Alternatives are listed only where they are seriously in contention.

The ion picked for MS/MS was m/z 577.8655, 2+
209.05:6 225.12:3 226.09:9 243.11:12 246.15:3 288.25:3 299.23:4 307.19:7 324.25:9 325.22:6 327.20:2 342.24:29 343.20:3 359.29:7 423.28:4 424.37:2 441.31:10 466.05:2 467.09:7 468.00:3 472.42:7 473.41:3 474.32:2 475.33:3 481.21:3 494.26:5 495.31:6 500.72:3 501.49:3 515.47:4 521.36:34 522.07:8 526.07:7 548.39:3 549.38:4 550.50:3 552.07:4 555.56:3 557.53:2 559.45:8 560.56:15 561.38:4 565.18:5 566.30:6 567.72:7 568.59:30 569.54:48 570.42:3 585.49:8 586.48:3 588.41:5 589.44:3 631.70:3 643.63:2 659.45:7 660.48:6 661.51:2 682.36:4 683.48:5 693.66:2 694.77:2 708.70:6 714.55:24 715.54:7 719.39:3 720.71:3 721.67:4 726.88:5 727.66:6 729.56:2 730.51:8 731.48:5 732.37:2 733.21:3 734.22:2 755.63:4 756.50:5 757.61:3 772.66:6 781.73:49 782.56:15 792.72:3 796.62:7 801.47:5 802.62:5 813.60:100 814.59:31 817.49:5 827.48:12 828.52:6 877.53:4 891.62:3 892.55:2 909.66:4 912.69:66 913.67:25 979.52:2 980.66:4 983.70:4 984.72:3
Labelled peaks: [(246.15, "y2 +AR"), (359.29, "y3 +L"), (472.42, "y4 +L"), (585.49, "y5 +L"), (714.55, "y6 +E"), (813.60, "y7 +V"), (912.69, "y8 +V"), (243.11, "b2 +NK"), (441.31, "b4 +VV"), (683.48, "b6 +EL"), (909.66, "b8 +LL"), (980.66, "b9 +A"), (226.09, "b2-NH3"), (324.25, "b3-H2O"), (891.62, "b8-H2O"), (473.41, "y4 isotope"), (586.48, "y5 isotope"), (715.54, "y6 isotope"), (814.59, "y7 isotope"), (913.67, "y8 isotope")]
Proposed peptide: NKVVELLLAR [99%]
Mods: none | Elemental formula: C52H95N15O14 | Calculated mass: 1153.7183 Da | Error: -1.6 ppm | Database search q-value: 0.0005 | Observed mass: 1153.716 Da

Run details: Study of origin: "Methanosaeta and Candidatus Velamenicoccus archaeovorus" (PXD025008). Sample conditions: run type: fraction series; organism: Methanosaeta and Candidatus Velamenicoccus archaeovorus (enrichment culture); material: cells; medium: methanogenic medium with limonene as carbon source; fraction: gel slice 10. The digesting enzyme was trypsin. Fragmentation was carried out by CID, with LTQ Orbitrap Velos as the instrument. The fragment scans are low resolution (about ±0.5 m/z).